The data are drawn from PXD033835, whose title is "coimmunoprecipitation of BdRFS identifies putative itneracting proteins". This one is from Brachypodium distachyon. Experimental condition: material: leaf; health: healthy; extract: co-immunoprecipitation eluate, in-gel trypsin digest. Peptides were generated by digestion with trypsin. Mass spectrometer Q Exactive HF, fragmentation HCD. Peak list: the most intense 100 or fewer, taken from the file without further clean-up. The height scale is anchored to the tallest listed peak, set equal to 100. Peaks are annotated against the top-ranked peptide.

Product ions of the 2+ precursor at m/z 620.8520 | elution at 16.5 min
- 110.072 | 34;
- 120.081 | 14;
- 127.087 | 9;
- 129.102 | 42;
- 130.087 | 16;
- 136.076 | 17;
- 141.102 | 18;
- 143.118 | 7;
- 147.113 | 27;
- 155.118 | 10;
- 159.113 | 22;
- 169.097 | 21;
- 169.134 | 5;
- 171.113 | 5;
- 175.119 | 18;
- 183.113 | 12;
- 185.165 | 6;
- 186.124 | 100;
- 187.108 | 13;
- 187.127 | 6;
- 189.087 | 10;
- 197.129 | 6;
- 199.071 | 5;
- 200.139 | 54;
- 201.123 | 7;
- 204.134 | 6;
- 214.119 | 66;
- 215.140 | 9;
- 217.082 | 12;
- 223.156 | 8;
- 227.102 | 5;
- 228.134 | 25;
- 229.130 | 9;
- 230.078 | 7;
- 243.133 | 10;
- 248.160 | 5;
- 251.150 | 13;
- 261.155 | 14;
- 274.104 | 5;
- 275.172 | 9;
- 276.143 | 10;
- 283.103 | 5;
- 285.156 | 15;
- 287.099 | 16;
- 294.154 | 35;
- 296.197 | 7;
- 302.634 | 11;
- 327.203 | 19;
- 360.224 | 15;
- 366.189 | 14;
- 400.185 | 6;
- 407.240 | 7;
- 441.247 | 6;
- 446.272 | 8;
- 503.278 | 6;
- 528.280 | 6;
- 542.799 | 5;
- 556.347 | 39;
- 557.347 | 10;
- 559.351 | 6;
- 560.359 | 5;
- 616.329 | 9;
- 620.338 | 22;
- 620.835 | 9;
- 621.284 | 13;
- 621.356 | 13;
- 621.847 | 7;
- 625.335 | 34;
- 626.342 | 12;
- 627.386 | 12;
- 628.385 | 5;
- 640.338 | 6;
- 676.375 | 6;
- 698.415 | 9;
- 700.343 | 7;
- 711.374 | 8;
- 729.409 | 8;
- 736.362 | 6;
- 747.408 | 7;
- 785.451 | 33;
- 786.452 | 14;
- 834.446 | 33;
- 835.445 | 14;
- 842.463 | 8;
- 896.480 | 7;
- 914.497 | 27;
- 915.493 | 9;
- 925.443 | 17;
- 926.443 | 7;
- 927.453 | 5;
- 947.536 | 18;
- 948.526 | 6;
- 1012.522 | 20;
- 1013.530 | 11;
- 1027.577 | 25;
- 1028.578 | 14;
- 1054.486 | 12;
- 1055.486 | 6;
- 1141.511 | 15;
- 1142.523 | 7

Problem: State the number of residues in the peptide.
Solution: The peptide is 13 residues long.

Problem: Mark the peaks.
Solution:
147.113 → y1+
204.134 → y2+
261.155 → y3+
360.224 → y4+
556.347 → y6+
627.386 → y7+
698.415 → y8+
785.451 → y9+
914.497 → y10+
1027.577 → y11+
214.119 → b2+
327.203 → b3+
129.102 → y1-H2O+
130.087 → y1-NH3+
187.108 → y2-NH3+
896.480 → y10-H2O+
186.124 → a2+
296.197 → int(PVV)
187.127 → a2+ isotope
557.347 → y6+ isotope
628.385 → y7+ isotope
786.452 → y9+ isotope
915.493 → y10+ isotope
1028.578 → y11+ isotope

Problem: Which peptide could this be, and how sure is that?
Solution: {"NVLESAAPVVGGK": "high, 99%"}

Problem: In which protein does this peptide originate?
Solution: 23 kDa subunit of oxygen evolving system of photosystem II (LOC100827919, I1H3Y8), residues 179 to 191.

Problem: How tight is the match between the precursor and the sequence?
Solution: Error in ppm: +5.8 (calculated m/z 620.8484).

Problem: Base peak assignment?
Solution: Assignment for m/z 186.124: a2+, i.e. the first 2 residues (NV), charge 1+, minus CO.